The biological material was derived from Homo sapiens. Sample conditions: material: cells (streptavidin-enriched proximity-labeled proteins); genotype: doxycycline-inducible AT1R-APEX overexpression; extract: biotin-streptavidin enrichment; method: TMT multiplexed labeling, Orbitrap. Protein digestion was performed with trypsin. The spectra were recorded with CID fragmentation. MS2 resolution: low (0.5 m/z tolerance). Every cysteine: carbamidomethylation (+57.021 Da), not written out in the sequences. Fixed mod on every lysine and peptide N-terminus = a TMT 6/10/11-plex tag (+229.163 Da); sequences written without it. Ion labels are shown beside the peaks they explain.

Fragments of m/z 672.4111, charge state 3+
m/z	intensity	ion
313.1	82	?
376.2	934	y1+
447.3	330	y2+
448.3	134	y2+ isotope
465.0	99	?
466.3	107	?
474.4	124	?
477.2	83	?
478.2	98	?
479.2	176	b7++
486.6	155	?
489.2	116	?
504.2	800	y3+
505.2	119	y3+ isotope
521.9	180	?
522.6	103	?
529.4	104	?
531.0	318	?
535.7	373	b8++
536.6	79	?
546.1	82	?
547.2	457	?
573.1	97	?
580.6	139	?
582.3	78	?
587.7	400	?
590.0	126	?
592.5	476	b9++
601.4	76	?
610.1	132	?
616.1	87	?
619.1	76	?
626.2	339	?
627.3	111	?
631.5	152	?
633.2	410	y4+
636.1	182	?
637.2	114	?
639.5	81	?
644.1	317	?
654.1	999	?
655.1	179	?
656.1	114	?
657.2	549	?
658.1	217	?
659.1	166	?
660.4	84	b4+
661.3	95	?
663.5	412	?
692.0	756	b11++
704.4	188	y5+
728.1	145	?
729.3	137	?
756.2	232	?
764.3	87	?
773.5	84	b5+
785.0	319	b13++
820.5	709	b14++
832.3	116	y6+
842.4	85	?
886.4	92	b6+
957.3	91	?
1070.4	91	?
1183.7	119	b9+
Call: SLETLLALLQAEGAK
Estimated probability: 99%
Also possible: none
Modified residues: only the fixed ones
Elemental formula: C85[13C]8H161N19[15N]2O27
Monoisotopic mass: 2014.2080 Da
Share of listed intensity explained: 43%
Cleavages seen: 11 of 14
Source protein: Vacuolar protein sorting-associated protein 37B (VPS37B, Q9H9H4)
Location: 102-116
Protein's organism: Homo sapiens
Measured neutral mass: 2014.211 Da
Residues the ladder does not order: S1-T4